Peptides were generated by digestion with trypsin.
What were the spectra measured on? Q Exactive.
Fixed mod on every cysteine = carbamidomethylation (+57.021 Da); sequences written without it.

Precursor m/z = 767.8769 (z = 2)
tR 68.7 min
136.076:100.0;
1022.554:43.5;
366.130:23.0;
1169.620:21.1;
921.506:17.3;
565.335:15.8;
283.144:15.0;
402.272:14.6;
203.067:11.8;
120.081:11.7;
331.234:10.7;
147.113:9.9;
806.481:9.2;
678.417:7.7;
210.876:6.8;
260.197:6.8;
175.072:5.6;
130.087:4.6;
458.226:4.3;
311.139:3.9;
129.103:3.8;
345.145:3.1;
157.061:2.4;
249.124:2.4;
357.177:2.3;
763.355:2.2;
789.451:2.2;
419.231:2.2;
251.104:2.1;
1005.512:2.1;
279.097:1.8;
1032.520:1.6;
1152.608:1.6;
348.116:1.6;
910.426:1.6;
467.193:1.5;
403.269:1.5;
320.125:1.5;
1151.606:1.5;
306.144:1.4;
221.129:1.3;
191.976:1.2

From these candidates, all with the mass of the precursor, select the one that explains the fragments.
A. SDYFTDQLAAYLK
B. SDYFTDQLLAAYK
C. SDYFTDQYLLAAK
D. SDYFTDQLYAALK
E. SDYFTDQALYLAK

(D)
Matched b and y ions stand at 10 for A, 9 for B, 9 for C, 12 for D and 9 for E.

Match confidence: 99%
Assigned peaks:
- imm(Y), 136.08
- y9, 1022.55
- b3, 366.13
- y10, 1169.62
- y8, 921.51
- y5, 565.34
- int. YF-CO, 283.14
- y4, 402.27
- b2, 203.07
- imm(F), 120.08
- y3, 331.23
- y1, 147.11
- y7, 806.48
- y6, 678.42
- y2, 260.20
- a2, 175.07
- y1-NH3, 130.09
- int. TDQL, 458.23
- int. YF, 311.14
- y1-H2O, 129.10
- int. FT, 249.12
- int. DQL, 357.18
- y7-NH3, 789.45
- int. LYAA, 419.23
- int. DY-CO, 251.10
- int. DY, 279.10
- y10-H2O iso1, 1152.61
- b3-H2O, 348.12
- y10-H2O, 1151.61
- int. YAA, 306.14
- int. FT-CO, 221.13